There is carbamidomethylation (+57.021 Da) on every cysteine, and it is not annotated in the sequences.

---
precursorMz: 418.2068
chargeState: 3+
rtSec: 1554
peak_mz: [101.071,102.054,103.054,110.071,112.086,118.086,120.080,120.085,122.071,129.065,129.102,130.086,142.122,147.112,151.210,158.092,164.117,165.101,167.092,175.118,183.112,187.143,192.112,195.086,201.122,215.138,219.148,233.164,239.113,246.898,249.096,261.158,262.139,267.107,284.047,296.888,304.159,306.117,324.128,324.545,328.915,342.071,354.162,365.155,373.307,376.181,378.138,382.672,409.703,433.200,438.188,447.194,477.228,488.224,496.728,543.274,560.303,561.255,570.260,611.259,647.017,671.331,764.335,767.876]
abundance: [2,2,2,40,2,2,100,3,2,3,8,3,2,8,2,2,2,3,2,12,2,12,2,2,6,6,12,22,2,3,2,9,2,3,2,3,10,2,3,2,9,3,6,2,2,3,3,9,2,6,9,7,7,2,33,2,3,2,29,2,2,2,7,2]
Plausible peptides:
#1 LFVEGHHEER | 99%
Modified residues: none; Explained intensity: 70%; Bonds covered: 8 of 9; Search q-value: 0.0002; Protein match: Bm6045, isoform b (Bm6591, A0A1P6C8F6); Location: 85-94
Annotation: y(1) +R = 175.118, y(2) +E = 304.159, y(3) +E = 433.200, y(4) +H = 570.260, y(5)²⁺ +H = 354.162, y(6) +G = 764.335, y(6)²⁺ = 382.672, y(7)²⁺ +E = 447.194, y(8)²⁺ +V = 496.728, b(2) +LF = 261.158, y(1)-NH3 = 158.092, y(7)-H2O²⁺ = 438.188, y(9)-H2O²⁺ = 561.255, a(2) = 233.164, int. GH-CO = 167.092, int. GH = 195.086, int. HE-CO = 239.113, int. HE-H2O = 249.096, int. HE = 267.107, int. EGH-H2O = 306.117, int. EGH = 324.128, immonium E = 102.054, immonium H = 110.071, immonium R-NH3 = 112.086, immonium F = 120.080

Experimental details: This sample is of Brugia malayi origin. Conditions of this sample: material: whole worms; time: adult female; treatment: PNGase F deglycosylation in 18O water; extract: total tryptic peptides (no enrichment). Protease for the digest: trypsin. Peptides were fragmented with HCD and the spectra were recorded on Q Exactive.